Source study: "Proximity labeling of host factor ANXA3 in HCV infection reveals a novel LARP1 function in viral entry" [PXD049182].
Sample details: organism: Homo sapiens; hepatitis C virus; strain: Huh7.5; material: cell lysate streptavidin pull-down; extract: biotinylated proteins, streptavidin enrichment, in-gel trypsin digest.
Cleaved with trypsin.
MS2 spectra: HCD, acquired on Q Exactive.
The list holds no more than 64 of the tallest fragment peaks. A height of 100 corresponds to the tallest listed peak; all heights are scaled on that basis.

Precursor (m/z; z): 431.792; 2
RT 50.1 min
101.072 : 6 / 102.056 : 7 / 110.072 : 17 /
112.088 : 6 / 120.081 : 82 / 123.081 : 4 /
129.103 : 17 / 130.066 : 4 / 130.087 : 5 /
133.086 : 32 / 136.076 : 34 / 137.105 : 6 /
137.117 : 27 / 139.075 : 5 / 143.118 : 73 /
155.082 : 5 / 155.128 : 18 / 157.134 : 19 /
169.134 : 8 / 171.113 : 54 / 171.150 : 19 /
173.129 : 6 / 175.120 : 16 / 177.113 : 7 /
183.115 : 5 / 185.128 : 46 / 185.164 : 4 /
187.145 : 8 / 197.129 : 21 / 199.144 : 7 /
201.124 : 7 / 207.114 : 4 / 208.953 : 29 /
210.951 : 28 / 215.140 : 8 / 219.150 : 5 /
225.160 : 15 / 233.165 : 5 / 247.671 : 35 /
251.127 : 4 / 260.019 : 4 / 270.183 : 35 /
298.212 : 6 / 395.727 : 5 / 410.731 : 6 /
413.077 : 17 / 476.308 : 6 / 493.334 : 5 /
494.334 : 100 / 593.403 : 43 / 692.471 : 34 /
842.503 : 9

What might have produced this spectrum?
GLVVPVIR(+10) - very high

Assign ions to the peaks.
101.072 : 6 ? / 102.056 : 7 ? / 110.072 : 17 ? /
112.088 : 6 ? / 120.081 : 82 ? / 123.081 : 4 ? /
129.103 : 17 ? / 130.066 : 4 ? / 130.087 : 5 ? /
133.086 : 32 ? / 136.076 : 34 ? / 137.105 : 6 ? /
137.117 : 27 ? / 139.075 : 5 ? / 143.118 : 73 a2 /
155.082 : 5 ? / 155.128 : 18 ? / 157.134 : 19 ? /
169.134 : 8 internal VP-CO / 171.113 : 54 b2 / 171.150 : 19 internal VV-CO /
173.129 : 6 ? / 175.120 : 16 ? / 177.113 : 7 ? /
183.115 : 5 ? / 185.128 : 46 y1 / 185.164 : 4 ? /
187.145 : 8 ? / 197.129 : 21 internal VP / 199.144 : 7 internal VV /
201.124 : 7 ? / 207.114 : 4 ? / 208.953 : 29 ? /
210.951 : 28 ? / 215.140 : 8 ? / 219.150 : 5 ? /
225.160 : 15 ? / 233.165 : 5 ? / 247.671 : 35 y4++ /
251.127 : 4 ? / 260.019 : 4 ? / 270.183 : 35 b3 /
298.212 : 6 y2 / 395.727 : 5 ? / 410.731 : 6 ? /
413.077 : 17 ? / 476.308 : 6 ? / 493.334 : 5 ? /
494.334 : 100 y4 / 593.403 : 43 y5 / 692.471 : 34 y6 /
842.503 : 9 ?